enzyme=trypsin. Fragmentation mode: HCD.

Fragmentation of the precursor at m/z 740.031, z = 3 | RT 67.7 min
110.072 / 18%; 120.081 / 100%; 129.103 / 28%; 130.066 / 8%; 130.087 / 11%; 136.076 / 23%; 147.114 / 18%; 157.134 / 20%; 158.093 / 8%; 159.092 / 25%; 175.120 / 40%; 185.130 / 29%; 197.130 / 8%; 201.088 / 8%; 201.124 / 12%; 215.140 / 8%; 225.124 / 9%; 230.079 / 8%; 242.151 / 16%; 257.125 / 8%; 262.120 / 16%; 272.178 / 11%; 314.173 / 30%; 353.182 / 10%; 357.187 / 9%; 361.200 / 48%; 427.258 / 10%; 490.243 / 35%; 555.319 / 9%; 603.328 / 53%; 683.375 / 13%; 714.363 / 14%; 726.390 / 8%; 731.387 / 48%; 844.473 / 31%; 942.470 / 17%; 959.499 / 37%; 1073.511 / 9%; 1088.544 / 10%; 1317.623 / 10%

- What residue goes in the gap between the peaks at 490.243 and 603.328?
  Gap of 113.085 observed, consistent with residue mass 113.084 for leucine or isoleucine (L/I).

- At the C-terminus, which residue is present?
  R, arginine.

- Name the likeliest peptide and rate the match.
  LAELQQFADNEN[Deamidated]LQIEWR
Confidence: 99%

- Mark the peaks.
  imm. F 120.081; a2 157.134; y1-17 158.093; imm. W 159.092; y1 175.120; b2 185.130; internal AE 201.088; internal DN 230.079; internal LQ 242.151; internal QQ 257.125; b3 314.173; y2 361.200; b4 427.258; y3 490.243; b5 555.319; y4 603.328; b6 683.375; y5-17 714.363; y5 731.387; y6 844.473; y7-17 942.470; y7 959.499; y8 1088.544; y10 1317.623

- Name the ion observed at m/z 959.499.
  m/z 959.499 is y7: the last 7 residues (NLQIEWR), charge 1+.